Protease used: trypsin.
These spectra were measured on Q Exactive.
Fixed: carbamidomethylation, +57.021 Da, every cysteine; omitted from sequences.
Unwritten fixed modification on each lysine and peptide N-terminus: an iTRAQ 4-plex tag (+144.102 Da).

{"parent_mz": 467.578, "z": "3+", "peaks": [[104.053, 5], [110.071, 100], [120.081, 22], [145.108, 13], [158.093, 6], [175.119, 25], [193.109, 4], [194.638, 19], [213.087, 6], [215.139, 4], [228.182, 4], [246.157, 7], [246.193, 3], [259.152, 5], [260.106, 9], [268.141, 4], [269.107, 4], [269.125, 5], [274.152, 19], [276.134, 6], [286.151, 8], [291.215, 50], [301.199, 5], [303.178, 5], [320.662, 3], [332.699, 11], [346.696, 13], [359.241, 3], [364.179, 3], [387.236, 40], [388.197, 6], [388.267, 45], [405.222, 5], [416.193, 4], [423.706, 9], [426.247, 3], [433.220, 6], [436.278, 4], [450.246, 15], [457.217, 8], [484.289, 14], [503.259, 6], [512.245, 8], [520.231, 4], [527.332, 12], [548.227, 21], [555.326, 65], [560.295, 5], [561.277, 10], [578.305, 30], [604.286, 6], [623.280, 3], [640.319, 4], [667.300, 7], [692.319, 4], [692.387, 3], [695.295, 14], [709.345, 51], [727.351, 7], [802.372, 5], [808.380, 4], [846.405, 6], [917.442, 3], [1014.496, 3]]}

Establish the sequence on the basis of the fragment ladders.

Since the precursor at m/z 467.578 has charge 3+, its neutral mass is 1399.712 Da.

We read the y series from the C-terminus, starting from water plus a proton (19.018):
y1 175.119: +156.101 = R
y2 303.178: +128.059 = Q
y3 450.246: +147.068 = F
y4 578.305: +128.059 = Q
y5 709.345: +131.040 = M
y6 846.405: +137.060 = H
y7 917.442: +71.037 = A
y8 1014.496: +97.054 = P
End of the y ladder to MH+: 386.22 = a gap that may be E + L/I, or N + Q, after taking off the terminal +144.10 (this step gives no order)

b-ion series, N-terminus onward, starting at 1.007 (a proton):
b1 274.152: +273.145 = E with the terminal +144.10
b2 387.236: +113.084 = L/I
b3 484.289: +97.053 = P
b4 555.326: +71.037 = A
b5 692.387: +137.061 = H

Match: ELPAHMQFQR, calculated mass 1399.715 Da. The mass differences alone cannot distinguish L from I.

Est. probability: 0.99
Identified fragments: 110.071 = imm(H); 555.326 = b4; 709.345 = y5; 387.236 = b2; 578.305 = y4; 175.119 = y1; 120.081 = imm(F); 274.152 = b1; 450.246 = y3; 484.289 = b3; 145.108 = whole tag; 346.696 = b5++; 527.332 = a4; 561.277 = y4-NH3; 423.706 = y6++; 260.106 = internal-MQ; 286.151 = y2-NH3; 246.157 = a1; 846.405 = y6; 276.134 = internal-QF; 433.220 = y3-NH3; 158.093 = y1-NH3; 303.178 = y2; 560.295 = y4-H2O; 104.053 = imm(M); 692.319 = y5-NH3; 269.107 = internal-HM; 917.442 = y7; 692.387 = b5; 1014.496 = y8; 359.241 = a2